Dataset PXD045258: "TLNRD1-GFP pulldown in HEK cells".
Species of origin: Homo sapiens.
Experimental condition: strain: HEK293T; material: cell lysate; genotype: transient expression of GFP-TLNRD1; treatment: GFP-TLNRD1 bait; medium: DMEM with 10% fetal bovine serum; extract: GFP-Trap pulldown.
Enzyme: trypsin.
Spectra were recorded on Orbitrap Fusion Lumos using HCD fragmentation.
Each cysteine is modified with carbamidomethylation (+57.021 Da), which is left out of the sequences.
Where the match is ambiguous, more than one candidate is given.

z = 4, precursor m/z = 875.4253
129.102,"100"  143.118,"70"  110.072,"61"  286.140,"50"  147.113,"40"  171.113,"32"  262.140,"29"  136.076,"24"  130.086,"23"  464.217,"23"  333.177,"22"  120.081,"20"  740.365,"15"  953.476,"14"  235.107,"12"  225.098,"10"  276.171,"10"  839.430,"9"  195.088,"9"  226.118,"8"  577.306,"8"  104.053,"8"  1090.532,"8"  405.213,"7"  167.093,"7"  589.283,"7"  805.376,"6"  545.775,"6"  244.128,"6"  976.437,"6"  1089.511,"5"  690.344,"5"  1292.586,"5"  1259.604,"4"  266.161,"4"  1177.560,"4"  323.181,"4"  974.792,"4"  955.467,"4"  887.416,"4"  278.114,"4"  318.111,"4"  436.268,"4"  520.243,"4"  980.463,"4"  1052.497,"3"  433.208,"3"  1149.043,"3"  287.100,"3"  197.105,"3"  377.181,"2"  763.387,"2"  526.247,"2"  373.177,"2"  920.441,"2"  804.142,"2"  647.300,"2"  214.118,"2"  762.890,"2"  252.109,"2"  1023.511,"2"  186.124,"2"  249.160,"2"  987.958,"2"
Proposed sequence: GIDFKEDGNILGHKLEYNYN[Deamidated]SHNVYIMADK
Confidence: more likely than not, 65%
Alternative assignments: GIDFKEDGNILGHKLEYNYNSHNVYIMADK selected as M+1 (less likely, 30%); GIDFKEDGNILGHKLEYN[Deamidated]YNSHNVYIMADK (less likely, 5%)
From protein: Green fluorescent protein (GFP, P42212) | Position in protein: 127-156 | Precursor neutral mass: 3497.672 Da
Peak identities, assuming the first: 104.053 = immonium M | 110.072 = immonium H | 120.081 = immonium F | 129.102 = y1-18 | 130.086 = y1-17 | 136.076 = immonium Y | 143.118 = a2 | 147.113 = y1 | 167.093 = y3(2+) | 171.113 = b2 | 186.124 = int(NV-28) | 195.088 = int(GH) | 197.105 = int(SH-28) | 214.118 = int(NV) | 225.098 = int(SH) | 244.128 = y2-18 | 252.109 = int(HN) | 262.140 = y2 | 266.161 = int(HK) | 276.171 = int(FK) | 278.114 = int(YN) | 286.140 = b3 | 287.100 = int(DGN) | 318.111 = int(MAD) | 323.181 = int(GHK) | 333.177 = y3 | 377.181 = int(NVY) | 405.213 = a4 | 433.208 = b4 | 436.268 = int(LGHK) | 464.217 = y4 | 520.243 = int(DFKE) | 545.775 = y9(2+) | 577.306 = y5 | 589.283 = y10(2+) | 690.344 = b6 | 740.365 = y6 | 762.890 = b14(2+) | 763.387 = b14(2+) 13C | 804.142 = y27(4+) | 805.376 = b7 | 839.430 = y7 | 887.416 = b23(3+) | 920.441 = b24(3+) | 953.476 = y8 | 974.792 = b25(3+) | 976.437 = b9 | 987.958 = y16(2+) | 1089.511 = b10 | 1090.532 = y9 | 1149.043 = y19(2+) | 1177.560 = y10 | 1292.586 = y11